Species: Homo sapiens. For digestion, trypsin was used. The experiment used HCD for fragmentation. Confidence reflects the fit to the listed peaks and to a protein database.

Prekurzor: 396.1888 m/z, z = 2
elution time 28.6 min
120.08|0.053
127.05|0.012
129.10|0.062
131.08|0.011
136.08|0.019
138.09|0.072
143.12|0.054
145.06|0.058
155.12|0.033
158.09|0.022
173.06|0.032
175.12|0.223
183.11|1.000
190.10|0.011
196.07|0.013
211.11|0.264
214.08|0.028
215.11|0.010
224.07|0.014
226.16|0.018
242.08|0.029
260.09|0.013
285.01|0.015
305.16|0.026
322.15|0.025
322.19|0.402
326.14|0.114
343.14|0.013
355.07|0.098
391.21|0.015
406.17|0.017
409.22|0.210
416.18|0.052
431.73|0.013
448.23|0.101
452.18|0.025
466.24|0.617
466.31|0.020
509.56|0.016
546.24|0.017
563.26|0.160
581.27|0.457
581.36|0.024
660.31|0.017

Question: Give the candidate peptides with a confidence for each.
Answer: [Gln->pyro-Glu]-QVDGSFR
Estimated confidence: 99%

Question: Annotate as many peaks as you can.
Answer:
- a2, 183.11
- y4, 466.24
- y5, 581.27
- y2, 322.19
- b2, 211.11
- y1, 175.12
- y3, 409.22
- y5-H2O, 563.26
- b3, 326.14
- y4-H2O, 448.23
- int(GS), 145.06
- imm. F, 120.08
- int(DG), 173.06
- int(DGS-H2O), 242.08
- y2-NH3, 305.16
- b5-H2O, 452.18
- y1-NH3, 158.09
- y3-H2O, 391.21
- int(DGS), 260.09
- int(GS-H2O), 127.05